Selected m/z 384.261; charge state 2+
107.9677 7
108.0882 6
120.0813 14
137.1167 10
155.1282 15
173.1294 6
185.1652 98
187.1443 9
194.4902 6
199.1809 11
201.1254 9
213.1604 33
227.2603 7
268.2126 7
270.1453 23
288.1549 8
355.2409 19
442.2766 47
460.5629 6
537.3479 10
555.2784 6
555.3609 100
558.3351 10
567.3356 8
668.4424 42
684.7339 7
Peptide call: VLISSLK(+8.01), 95%
Mods: a heavy SILAC label on K7
Molecular formula: C29[13C]6H66N6[15N]2O10
Neutral mass: 766.507 Da
Residues the ladder does not order: none
Assignments: y5 555.3609, a2 185.1652, y4 442.2766, y6 668.4424, b2 213.1604, internal-ISS-H2O 270.1453, y3 355.2409, y1 155.1282, y1-H2O 137.1167, y5-H2O 537.3479, internal-IS 201.1254, internal-ISS 288.1549, y2 268.2126, internal-IS-CO 173.1294

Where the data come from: Sample origin: Homo sapiens. Quantitative proteomic characterization of stomach (gastric) cancer cell lines using a SILAC-labelled reference proteome as an internal standard. Several gastric cancer cell lines (SNU-1, SNU-5, SNU-16, MKN-45, MKN-74) were analysed with replicates and peptide fractionation. Sample details: strain: SNU-5; material: cells; health: stomach cancer; fraction: fraction 7. Digestion protease: trypsin. These are HCD spectra acquired on Q Exactive.